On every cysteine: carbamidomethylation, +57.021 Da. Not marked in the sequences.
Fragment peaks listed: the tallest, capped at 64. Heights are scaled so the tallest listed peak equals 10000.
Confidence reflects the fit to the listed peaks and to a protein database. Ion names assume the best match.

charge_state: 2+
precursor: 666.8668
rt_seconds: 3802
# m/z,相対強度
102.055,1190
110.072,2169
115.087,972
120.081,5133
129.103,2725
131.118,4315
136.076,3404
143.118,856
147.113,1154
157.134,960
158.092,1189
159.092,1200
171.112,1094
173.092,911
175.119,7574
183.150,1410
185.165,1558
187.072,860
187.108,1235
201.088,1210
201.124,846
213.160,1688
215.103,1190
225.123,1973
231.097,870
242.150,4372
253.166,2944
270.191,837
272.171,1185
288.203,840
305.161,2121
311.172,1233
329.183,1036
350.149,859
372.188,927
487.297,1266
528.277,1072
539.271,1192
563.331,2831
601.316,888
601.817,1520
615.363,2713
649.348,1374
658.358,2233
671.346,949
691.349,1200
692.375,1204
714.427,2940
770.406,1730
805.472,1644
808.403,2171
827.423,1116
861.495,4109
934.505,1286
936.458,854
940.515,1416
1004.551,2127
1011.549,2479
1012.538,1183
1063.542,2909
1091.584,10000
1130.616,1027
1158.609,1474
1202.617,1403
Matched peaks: imm(E) = 102.055; imm(F) = 120.081; y1-NH3 = 158.092; y1 = 175.119; int(GLA) = 242.150; b2-NH3 = 253.166; b2 = 270.191; y2-NH3 = 305.161; b4 = 528.277; y5 = 563.331; y10-H2O 2+ = 601.316; y10-NH3 2+ = 601.817; parent-NH3 2+ = 658.358; y6 = 692.375; b6 = 770.406; y7 = 805.472; b7 = 827.423; y8 = 934.505; b8 = 940.515; b9 = 1011.549; y9 = 1063.542; a10 = 1130.616; b10 = 1158.609; y10-NH3 = 1202.617
Putative peptide: LREELEGLAFR
Match confidence: 0.99
Theoretical neutral mass: 1331.7197 Da; Protein: GTP pyrophosphokinase rsh (EHO51_11535, A0A3G8M5R5); Measured neutral mass: 1331.719 Da; Residues the ladder does not order: L1-R2

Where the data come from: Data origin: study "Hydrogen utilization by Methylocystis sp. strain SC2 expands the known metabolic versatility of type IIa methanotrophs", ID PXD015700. The sample derives from Methylocystis hydrogenophila. Recorded for this sample: strain: SC2; material: cells. Enzyme used for proteolysis: trypsin. Instrument = Q Exactive.